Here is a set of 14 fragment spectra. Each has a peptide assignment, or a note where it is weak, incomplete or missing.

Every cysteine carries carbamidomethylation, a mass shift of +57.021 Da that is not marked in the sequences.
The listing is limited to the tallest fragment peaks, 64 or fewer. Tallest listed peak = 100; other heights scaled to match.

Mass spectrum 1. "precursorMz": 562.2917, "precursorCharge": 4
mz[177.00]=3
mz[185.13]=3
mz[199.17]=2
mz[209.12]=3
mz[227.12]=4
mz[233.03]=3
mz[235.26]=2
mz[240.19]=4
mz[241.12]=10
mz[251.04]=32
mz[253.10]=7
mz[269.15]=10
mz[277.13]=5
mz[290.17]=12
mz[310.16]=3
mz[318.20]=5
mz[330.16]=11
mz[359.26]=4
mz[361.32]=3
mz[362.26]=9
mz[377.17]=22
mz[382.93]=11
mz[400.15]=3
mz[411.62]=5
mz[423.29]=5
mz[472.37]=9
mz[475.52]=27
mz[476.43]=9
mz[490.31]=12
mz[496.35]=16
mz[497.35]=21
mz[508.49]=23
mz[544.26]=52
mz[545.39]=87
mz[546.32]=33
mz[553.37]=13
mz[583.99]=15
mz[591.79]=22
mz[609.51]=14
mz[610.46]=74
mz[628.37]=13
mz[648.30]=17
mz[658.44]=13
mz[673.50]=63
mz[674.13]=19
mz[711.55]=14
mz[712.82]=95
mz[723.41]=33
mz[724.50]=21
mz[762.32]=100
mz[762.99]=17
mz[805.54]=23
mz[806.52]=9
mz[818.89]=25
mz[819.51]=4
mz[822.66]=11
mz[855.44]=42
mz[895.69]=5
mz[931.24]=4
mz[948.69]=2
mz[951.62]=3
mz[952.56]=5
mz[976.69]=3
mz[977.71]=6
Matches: {"AQHFNSK[Label:13C(6)15N(2)]DDMIEVLINDLK[Label:13C(6)15N(2)]": 0.90}
Calculated monoisotopic mass: 2245.1384 Da; Error: -0.3 ppm; From protein: UDP-N-acetylmuramoyl-tripeptide--D-alanyl-D-alanine ligase (murF, A0A0H3KHX6); Species: Staphylococcus aureus
What each peak is:
- y(4), 497.35
- y(5), 610.46
- y(6), 723.41
- y(6)++, 362.26
- y(7), 822.66
- y(8), 951.62
- b(10)++, 591.79
- b(11)++, 648.30
- b(12)++, 712.82
- b(13)++, 762.32
- b(14)++, 818.89
- y(7)-NH3, 805.54
- y(7)-NH3 13C, 806.52

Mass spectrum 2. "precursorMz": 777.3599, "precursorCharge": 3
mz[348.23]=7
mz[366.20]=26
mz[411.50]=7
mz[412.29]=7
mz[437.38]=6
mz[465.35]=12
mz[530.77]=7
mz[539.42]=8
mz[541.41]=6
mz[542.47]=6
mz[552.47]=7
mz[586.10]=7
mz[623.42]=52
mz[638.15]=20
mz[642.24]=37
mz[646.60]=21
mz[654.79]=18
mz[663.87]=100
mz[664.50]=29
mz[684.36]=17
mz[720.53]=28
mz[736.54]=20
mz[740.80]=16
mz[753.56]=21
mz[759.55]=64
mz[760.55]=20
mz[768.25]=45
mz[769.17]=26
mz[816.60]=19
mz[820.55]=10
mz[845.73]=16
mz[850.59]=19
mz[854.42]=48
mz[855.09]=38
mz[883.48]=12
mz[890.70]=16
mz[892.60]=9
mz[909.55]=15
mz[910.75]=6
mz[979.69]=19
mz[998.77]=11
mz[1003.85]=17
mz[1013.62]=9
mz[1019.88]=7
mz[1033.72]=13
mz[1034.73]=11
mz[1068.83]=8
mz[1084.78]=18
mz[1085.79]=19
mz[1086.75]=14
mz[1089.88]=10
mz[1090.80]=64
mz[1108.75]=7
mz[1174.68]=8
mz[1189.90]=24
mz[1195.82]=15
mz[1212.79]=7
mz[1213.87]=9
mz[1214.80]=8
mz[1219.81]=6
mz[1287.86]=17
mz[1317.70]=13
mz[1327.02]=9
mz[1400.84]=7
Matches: {"TGTGTYGAETYSQYNLPDNAAK[Label:13C(6)15N(2)]": 0.90}
Calculated monoisotopic mass: 2329.0590 Da; Error: -0.5 ppm; From protein: Penicillin binding protein 2 (pbpB, A0A0H3KCS5); Species: Staphylococcus aureus
What each peak is:
- y(4), 411.50
- y(6), 623.42
- y(7), 736.54
- y(8), 850.59
- y(9), 1013.62
- b(13), 1317.70
- b(14)++, 740.80
- b(16)++, 854.42
- y(18)-H2O++, 998.77
- b(9)-H2O, 820.55
- b(16)-H2O++, 845.73

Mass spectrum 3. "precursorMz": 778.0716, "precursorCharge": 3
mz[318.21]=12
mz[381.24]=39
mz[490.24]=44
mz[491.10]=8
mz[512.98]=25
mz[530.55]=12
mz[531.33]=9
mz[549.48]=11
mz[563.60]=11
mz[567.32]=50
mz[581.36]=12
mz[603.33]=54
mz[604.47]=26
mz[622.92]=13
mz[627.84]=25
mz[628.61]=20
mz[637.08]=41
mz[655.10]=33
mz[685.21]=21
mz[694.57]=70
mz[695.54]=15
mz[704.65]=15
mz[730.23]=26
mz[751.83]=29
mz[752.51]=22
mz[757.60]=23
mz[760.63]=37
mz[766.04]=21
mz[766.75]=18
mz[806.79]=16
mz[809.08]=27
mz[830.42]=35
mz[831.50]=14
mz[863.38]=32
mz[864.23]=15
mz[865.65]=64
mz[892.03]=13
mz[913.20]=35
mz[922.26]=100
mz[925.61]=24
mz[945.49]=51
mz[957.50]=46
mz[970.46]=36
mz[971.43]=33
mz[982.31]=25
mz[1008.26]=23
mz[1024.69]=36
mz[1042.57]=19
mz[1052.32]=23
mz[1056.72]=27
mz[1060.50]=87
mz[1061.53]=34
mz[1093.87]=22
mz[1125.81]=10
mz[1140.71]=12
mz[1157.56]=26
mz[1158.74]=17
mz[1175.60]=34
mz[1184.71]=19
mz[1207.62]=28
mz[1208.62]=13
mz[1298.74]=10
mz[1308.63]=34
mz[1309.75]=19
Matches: {"KLKPEDTIVTFDN[Deamidated]GGIIGDGNK": 0.98}
Calculated monoisotopic mass: 2331.1958 Da; Error: -1.2 ppm; From protein: DAHP synthetase-chorismate mutase (NWMN_1630, A0A0H3K927); Species: Staphylococcus aureus
What each peak is:
- y(3), 318.21
- y(5), 490.24
- y(6), 603.33
- y(9), 830.42
- y(10), 945.49
- y(11), 1060.50
- y(12), 1207.62
- y(13), 1308.63
- y(13)++, 655.10
- y(14)++, 704.65
- y(19)++, 982.31
- b(8), 925.61
- b(9), 1024.69
- b(9)++, 512.98
- b(10), 1125.81
- b(10)++, 563.60
- b(11)++, 637.08
- b(12)++, 694.57
- b(15)++, 809.08
- b(16)++, 865.65
- b(17)++, 922.26
- b(19)++, 1008.26
- b(11)-H2O++, 627.84
- b(17)-H2O++, 913.20
- b(13)++ or y(15)-H2O++, 751.83
- b(21)++ or y(21)-H2O++, 1093.87
- y(5) 13C, 491.10
- y(9) 13C, 831.50
- y(11) 13C, 1061.53
- y(12) 13C, 1208.62
- y(13) 13C, 1309.75

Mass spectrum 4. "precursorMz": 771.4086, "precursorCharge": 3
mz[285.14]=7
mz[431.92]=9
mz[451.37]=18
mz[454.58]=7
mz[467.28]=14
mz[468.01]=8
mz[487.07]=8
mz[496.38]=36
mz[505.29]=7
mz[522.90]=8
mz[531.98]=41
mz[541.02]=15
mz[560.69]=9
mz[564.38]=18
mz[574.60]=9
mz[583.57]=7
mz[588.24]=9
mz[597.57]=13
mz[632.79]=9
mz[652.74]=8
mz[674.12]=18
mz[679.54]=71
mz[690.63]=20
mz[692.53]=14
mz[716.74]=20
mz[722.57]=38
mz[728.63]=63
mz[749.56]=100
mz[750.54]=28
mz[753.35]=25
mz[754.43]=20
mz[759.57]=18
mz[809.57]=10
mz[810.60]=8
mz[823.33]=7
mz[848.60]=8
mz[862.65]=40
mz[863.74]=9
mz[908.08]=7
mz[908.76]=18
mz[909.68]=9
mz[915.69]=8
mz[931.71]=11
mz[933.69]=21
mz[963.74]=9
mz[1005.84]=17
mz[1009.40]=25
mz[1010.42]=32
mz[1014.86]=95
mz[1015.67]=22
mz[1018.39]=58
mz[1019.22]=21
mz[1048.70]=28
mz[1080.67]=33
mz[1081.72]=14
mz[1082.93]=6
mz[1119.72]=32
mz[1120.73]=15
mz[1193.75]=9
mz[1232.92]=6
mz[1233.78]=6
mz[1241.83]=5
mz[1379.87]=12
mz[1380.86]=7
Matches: {"ER[Label:13C(6)15N(4)]LSPSEVTAIADALGQLR[Label:13C(6)15N(4)]HE": 0.99}
Calculated monoisotopic mass: 2311.2035 Da; Error: +0.2 ppm; From protein: Uncharacterized protein (NWMN_1818, A0A0H3KDS2); Species: Staphylococcus aureus
What each peak is:
- y(2), 285.14
- y(3), 451.37
- y(4), 564.38
- y(5), 692.53
- y(6), 749.56
- y(7), 862.65
- y(7)++, 431.92
- y(8), 933.69
- y(9), 1048.70
- y(10), 1119.72
- y(10)++, 560.69
- y(11), 1232.92
- y(12)++, 652.74
- y(19)++, 1009.40
- y(20)+++, 728.63
- b(4), 496.38
- b(7), 809.57
- b(9)++, 505.29
- b(10), 1080.67
- b(10)++, 541.02
- b(11), 1193.75
- b(11)++, 597.57
- b(12)++, 632.79
- b(13), 1379.87
- b(13)++, 690.63
- b(18)++, 931.71
- b(19)++, 1014.86
- b(20)+++, 722.57
- y(8)-H2O, 915.69
- b(10)-H2O++, 531.98
- b(19)-H2O++, 1005.84
- y(6) 13C, 750.54
- y(7) 13C, 863.74
- b(10) 13C, 1081.72
- y(10) 13C, 1120.73
- y(11) 13C, 1233.78
- b(13) 13C, 1380.86

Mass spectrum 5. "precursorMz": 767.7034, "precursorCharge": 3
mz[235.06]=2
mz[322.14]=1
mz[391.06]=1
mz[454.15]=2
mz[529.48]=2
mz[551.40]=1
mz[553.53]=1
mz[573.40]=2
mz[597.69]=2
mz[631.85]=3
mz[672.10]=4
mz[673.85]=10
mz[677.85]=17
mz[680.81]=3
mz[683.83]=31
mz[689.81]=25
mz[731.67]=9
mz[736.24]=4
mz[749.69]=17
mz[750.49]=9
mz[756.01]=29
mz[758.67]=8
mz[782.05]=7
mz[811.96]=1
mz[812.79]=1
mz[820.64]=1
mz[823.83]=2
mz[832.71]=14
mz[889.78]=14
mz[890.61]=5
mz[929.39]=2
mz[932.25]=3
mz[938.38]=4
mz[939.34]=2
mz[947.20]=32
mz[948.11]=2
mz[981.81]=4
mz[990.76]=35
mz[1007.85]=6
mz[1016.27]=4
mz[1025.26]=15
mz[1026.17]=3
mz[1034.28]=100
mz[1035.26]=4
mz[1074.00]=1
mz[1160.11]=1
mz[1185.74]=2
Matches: {"SFSSNN[Deamidated]TTTNTSSNNVDILKR": 0.55, "SFSSN[Deamidated]NTTTNTSSNNVDILKR": 0.30, "SFSSNNTTTN[Deamidated]TSSNNVDILKR": 0.05}
The peaks do not settle the modification site.
From protein: Cell cycle protein GpsB (gpsB, A6QGZ6); Species: Staphylococcus aureus
What each peak is, assuming the first:
- y(4), 529.48
- y(10)++, 573.40
- y(12)++, 680.81
- y(13)++, 731.67
- y(14)++, 782.05
- y(15)++, 832.71
- y(16)++, 889.78
- y(17)++, 947.20
- y(17)+++, 631.85
- y(18)++, 990.76
- y(19)++, 1034.28
- y(19)+++, 689.81
- y(12)-H2O++, 672.10
- y(19)-H2O++, 1025.26
- y(19)-H2O+++, 683.83

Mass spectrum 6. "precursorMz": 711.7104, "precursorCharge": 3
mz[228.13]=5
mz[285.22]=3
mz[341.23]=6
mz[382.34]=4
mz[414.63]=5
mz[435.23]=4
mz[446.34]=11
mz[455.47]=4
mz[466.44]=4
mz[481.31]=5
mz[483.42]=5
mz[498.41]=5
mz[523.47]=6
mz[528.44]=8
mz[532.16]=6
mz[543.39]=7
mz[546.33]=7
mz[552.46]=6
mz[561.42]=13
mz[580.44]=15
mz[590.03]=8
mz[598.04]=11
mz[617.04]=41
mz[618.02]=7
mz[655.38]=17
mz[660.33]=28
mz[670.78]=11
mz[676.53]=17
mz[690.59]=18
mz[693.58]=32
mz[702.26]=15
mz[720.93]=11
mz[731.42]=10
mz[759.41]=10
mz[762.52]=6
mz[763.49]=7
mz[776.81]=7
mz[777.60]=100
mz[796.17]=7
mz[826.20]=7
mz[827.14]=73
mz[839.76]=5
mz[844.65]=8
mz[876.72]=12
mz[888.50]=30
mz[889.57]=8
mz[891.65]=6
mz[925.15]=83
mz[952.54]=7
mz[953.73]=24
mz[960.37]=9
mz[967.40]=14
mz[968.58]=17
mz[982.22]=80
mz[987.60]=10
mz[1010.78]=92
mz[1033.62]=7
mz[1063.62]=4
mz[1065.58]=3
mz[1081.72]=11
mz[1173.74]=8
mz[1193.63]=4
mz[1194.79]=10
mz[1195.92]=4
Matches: {"LGGGPVVIMMDATSIAHQGLR[Label:13C(6)15N(4)]": 0.99}
Calculated monoisotopic mass: 2132.1110 Da; Error: -0.8 ppm; From protein: Glutamyl-aminopeptidase (NWMN_2354, A0A0H3KEZ7); Species: Staphylococcus aureus
What each peak is:
- y(4), 483.42
- y(8), 891.65
- y(8)++, 446.34
- y(10), 1063.62
- y(11)++, 590.03
- y(13)++, 720.93
- y(14)++, 777.60
- y(15)++, 827.14
- y(16)++, 876.72
- y(17)++, 925.15
- y(17)+++, 617.04
- y(18)++, 953.73
- y(19)++, 982.22
- y(20)++, 1010.78
- b(3), 228.13
- b(4), 285.22
- b(5), 382.34
- b(6), 481.31
- b(7), 580.44
- b(8), 693.58
- b(17)++, 826.20
- y(12)++ or y(19)+++, 655.38

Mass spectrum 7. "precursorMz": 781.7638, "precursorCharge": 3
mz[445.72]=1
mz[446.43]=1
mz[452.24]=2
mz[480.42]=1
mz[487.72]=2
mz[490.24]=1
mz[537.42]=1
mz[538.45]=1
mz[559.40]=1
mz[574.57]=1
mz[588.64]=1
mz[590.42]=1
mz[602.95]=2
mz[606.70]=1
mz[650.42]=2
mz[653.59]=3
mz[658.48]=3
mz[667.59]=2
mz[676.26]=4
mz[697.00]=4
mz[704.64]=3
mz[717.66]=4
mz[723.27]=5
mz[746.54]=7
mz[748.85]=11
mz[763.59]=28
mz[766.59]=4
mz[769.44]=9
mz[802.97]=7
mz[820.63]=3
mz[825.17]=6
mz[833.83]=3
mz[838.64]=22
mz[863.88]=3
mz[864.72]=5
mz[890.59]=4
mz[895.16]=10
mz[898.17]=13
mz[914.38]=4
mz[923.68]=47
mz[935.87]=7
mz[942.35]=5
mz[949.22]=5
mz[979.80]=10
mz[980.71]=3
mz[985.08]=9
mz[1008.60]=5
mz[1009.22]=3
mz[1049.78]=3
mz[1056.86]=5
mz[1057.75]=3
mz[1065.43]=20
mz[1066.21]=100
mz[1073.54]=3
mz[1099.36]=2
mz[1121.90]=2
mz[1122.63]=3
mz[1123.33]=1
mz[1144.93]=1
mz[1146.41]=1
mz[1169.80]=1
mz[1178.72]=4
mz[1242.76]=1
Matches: {"VLN[Deamidated]GLGIALVSTSEGVITDKEAR": 0.95}
Calculated monoisotopic mass: 2342.2693 Da; Error: +0.1 ppm; From protein: Small ribosomal subunit protein uS8 (rpsH, A6QJ78); Species: Staphylococcus aureus
What each peak is:
- y(11)++, 602.95
- y(13)++, 697.00
- y(14)++, 746.54
- y(15)++, 802.97
- y(16)++, 838.64
- y(17)++, 895.16
- y(18)++, 923.68
- y(19)++, 979.80
- y(20)++, 1008.60
- y(21)++, 1066.21
- y(22)+++, 748.85
- b(20)++, 985.08
- b(21)++, 1049.78
- b(7)-H2O, 650.42

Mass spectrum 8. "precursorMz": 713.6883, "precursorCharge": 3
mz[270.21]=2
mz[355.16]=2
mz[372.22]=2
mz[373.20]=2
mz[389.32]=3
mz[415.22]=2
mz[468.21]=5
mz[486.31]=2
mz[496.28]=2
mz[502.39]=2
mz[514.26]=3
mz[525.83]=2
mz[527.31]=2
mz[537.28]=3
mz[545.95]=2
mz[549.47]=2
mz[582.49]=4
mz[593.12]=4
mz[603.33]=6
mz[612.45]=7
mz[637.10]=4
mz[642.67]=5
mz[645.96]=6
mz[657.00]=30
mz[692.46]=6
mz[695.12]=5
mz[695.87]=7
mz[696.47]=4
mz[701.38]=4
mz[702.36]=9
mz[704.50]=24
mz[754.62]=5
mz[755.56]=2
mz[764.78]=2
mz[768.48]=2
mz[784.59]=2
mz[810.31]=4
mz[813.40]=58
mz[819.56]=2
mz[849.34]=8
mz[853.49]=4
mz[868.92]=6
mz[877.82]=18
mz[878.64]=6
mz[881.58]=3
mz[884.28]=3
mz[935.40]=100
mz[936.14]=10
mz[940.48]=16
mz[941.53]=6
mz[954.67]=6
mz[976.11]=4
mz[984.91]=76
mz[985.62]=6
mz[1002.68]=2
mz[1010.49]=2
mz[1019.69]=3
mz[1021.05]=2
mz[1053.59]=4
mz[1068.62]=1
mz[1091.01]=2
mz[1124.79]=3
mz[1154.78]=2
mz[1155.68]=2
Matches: {"GLVDEPEDVK[Label:13C(6)15N(2)]EAFVTESMK[Label:13C(6)15N(2)]": 0.99}
Calculated monoisotopic mass: 2138.0424 Da; Error: +0.3 ppm; From protein: Peptidase M16 family protein (NWMN_1188, A0A0H3K8A8); Species: Staphylococcus aureus
What each peak is:
- y(4), 502.39
- y(5), 603.33
- y(6), 702.36
- y(7), 849.34
- y(14)++, 813.40
- y(15)++, 877.82
- y(16)++, 935.40
- y(17)++, 984.91
- y(17)+++, 657.00
- b(3), 270.21
- b(5), 514.26
- b(10)++, 545.95
- b(12)++, 645.96
- b(15)++, 819.56
- y(3)-H2O, 355.16

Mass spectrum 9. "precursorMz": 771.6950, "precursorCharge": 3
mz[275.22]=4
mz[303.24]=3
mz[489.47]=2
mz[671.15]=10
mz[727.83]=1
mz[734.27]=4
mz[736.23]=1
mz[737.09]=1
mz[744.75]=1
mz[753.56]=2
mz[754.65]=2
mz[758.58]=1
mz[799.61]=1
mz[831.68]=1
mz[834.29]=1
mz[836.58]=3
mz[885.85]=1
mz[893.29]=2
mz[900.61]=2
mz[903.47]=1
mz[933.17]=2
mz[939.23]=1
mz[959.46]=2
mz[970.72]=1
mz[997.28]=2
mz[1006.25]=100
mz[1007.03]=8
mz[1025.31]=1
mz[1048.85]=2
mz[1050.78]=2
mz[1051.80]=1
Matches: {"[Delta:H(2)C(2)]-LYPELPHSDYICFYPMNK": 0.35}
What each peak is:
- y(13)++, 836.58
- y(16)++, 1006.25
- y(16)+++, 671.15
- b(2), 303.24
- y(16)-H2O++, 997.28
- a(2), 275.22

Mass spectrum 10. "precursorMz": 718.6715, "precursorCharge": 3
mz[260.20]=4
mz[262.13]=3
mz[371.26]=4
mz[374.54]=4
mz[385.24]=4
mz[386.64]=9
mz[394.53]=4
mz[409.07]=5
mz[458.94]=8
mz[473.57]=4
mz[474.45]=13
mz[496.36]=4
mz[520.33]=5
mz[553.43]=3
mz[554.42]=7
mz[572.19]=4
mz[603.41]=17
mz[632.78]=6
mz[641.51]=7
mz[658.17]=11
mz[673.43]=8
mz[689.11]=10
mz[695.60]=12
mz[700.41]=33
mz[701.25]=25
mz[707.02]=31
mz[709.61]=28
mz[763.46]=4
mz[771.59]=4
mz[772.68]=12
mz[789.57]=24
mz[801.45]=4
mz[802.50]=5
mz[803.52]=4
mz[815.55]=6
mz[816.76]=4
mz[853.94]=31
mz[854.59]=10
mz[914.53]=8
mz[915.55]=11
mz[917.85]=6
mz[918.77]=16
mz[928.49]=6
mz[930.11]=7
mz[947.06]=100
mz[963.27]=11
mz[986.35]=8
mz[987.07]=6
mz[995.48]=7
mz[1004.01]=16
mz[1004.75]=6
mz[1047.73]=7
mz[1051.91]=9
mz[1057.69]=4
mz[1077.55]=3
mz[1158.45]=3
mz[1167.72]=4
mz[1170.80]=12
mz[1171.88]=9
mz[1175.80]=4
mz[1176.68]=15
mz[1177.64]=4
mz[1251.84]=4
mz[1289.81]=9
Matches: {"FNGEEDNSYYYPVIK[Label:13C(6)15N(2)]DGK[Label:13C(6)15N(2)]": 0.90}
Calculated monoisotopic mass: 2152.9924 Da; Error: +0.1 ppm
What each peak is:
- y(7), 772.68
- y(7)++, 386.64
- y(13)++, 789.57
- y(14)++, 853.94
- y(15)++, 918.77
- y(16)++, 947.06
- y(17)++, 1004.01
- b(2), 262.13
- b(15)++, 914.53
- b(16)-H2O++ or b(16)-NH3++, 963.27

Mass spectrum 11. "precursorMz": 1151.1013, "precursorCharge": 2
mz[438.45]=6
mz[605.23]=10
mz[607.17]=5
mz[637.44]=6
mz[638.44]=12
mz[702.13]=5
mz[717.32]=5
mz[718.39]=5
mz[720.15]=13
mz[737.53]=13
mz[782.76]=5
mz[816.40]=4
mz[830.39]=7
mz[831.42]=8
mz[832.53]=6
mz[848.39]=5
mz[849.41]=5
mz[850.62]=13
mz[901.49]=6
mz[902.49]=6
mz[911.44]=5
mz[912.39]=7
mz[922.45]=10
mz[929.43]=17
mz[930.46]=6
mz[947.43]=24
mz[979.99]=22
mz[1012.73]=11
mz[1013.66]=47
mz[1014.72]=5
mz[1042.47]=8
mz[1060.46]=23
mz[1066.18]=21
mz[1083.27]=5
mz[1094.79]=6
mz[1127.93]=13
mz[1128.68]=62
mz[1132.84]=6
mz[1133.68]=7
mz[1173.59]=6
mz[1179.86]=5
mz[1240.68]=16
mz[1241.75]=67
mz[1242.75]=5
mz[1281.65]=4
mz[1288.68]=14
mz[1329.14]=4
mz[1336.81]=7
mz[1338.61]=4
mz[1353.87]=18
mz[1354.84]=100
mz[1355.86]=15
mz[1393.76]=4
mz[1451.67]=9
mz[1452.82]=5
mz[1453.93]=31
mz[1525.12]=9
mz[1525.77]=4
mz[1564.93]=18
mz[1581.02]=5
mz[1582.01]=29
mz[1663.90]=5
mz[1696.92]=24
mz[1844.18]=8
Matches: {"LGGDDFDQVIIDYLVAEFK[Label:13C(6)15N(2)]K[Label:13C(6)15N(2)]": 0.99}
Calculated monoisotopic mass: 2300.1911 Da; Error: -1.3 ppm; From protein: Chaperone protein DnaK (dnaK, A6QHC3); Species: Staphylococcus aureus
What each peak is:
- y(3), 438.45
- y(5), 638.44
- y(6), 737.53
- y(7), 850.62
- y(8), 1013.66
- y(9), 1128.68
- y(10), 1241.75
- y(11), 1354.84
- y(12), 1453.93
- y(13), 1582.01
- y(14), 1696.92
- y(15), 1844.18
- y(15)++, 922.45
- y(16)++, 979.99
- y(18)++, 1066.18
- y(19)++, 1094.79
- b(6), 605.23
- b(7), 720.15
- b(8), 848.39
- b(9), 947.43
- b(10), 1060.46
- b(11), 1173.59
- b(12), 1288.68
- b(13), 1451.67
- b(15), 1663.90
- y(11)-H2O, 1336.81
- b(8)-H2O, 830.39
- b(8)-NH3, 831.42
- b(9)-H2O, 929.43
- b(10)-H2O, 1042.47
- y(13)-NH3 or b(14), 1564.93
- y(8) 13C, 1014.72
- y(10) 13C, 1242.75
- y(11) 13C, 1355.86
- b(13) 13C, 1452.82

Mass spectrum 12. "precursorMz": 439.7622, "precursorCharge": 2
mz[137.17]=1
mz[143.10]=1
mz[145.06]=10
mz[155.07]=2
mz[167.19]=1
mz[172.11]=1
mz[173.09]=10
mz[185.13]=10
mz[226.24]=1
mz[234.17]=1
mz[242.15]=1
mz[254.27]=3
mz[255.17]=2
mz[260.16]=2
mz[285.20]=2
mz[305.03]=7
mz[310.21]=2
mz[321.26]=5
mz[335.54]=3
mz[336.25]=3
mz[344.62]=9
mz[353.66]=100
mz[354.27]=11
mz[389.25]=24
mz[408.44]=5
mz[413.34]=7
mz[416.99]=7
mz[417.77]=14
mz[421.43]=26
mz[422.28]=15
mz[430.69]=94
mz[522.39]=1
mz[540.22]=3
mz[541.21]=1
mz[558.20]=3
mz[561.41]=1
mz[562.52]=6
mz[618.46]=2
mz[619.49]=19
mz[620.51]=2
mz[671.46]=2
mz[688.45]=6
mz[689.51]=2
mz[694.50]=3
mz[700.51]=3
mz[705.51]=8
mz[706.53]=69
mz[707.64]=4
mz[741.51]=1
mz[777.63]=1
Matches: {"TASGQLK[Label:13C(6)15N(2)]R[Label:13C(6)15N(4)]": 0.99}
Calculated monoisotopic mass: 877.5100 Da; Error: -0.2 ppm; From protein: Large ribosomal subunit protein bL35 (rpmI, A6QHL3); Species: Staphylococcus aureus
What each peak is:
- y(1), 185.13
- y(2), 321.26
- y(4), 562.52
- y(5), 619.49
- y(5)++, 310.21
- y(6), 706.53
- y(6)++, 353.66
- y(7)++, 389.25
- b(2), 173.09
- b(3), 260.16
- b(6), 558.20
- b(7), 694.50
- y(6)-H2O, 688.45
- b(6)-H2O, 540.22
- a(2), 145.06
- precursor-H2O++, 430.69
- y(5) 13C, 620.51
- y(6) 13C, 707.64

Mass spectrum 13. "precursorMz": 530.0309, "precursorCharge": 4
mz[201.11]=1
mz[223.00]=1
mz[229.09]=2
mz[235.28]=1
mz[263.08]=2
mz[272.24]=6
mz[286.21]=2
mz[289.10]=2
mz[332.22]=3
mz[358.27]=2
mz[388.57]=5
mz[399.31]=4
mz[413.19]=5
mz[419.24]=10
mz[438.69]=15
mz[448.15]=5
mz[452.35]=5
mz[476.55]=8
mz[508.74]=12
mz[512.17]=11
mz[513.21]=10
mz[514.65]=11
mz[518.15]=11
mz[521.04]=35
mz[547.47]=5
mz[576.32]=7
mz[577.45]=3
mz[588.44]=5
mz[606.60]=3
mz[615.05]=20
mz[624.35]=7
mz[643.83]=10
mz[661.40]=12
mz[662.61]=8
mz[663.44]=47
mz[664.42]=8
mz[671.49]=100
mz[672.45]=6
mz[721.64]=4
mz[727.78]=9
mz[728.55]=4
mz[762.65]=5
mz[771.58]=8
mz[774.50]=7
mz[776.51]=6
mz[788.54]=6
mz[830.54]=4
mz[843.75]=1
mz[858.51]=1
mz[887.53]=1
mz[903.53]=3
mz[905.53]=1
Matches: {"DLK[Label:13C(6)15N(2)]LPEHHSYIISYNGSK[Label:13C(6)15N(2)]": 0.90}
Calculated monoisotopic mass: 2116.0924 Da; Error: +1.0 ppm; From protein: Haloacid dehalogenase-like hydrolase (NWMN_1243, A0A0H3K7X2); Species: Staphylococcus aureus
What each peak is:
- y(4), 413.19
- y(5), 576.32
- y(6), 663.44
- y(6)++, 332.22
- y(7), 776.51
- b(2), 229.09
- b(10)++, 615.05
- b(11)++, 671.49
- b(12)++, 727.78
- b(13)++, 771.58
- y(9)-H2O++ or y(9)-NH3++, 518.15
- y(5) 13C, 577.45
- y(6) 13C, 664.42

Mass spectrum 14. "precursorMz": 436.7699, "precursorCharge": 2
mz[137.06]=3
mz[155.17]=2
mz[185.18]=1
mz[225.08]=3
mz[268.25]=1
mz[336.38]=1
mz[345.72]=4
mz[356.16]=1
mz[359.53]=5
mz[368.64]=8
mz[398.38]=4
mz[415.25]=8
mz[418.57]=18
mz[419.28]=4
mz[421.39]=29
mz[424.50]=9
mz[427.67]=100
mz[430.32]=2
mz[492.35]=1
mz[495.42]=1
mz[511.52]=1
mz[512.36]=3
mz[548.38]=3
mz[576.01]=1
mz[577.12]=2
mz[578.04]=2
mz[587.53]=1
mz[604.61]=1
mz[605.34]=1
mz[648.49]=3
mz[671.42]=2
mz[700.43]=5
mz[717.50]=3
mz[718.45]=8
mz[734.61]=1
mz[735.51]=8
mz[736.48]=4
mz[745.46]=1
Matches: {"HSK[Label:13C(6)15N(2)]PFLK[Label:13C(6)15N(2)]": 0.99}
Calculated monoisotopic mass: 871.5251 Da; Error: +0.2 ppm; From protein: Phosphoribosylformylglycinamidine synthase subunit PurL (purL, A6QFS7); Species: Staphylococcus aureus
What each peak is:
- y(1), 155.17
- y(2), 268.25
- y(3), 415.25
- y(4), 512.36
- y(5), 648.49
- y(6), 735.51
- b(2), 225.08
- b(5), 605.34
- y(1)-H2O, 137.06
- y(3)-NH3, 398.38
- y(6)-H2O, 717.50
- b(6)-H2O, 700.43
- a(4), 430.32
- precursor-H2O++, 427.67
- y(6) 13C, 736.48

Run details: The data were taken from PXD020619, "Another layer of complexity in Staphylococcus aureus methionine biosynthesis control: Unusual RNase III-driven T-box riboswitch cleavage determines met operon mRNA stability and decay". Material from Staphylococcus aureus subsp. aureus str. Newman was analysed. The proteins had been digested by trypsin. MS2 resolution: low (0.5 m/z tolerance).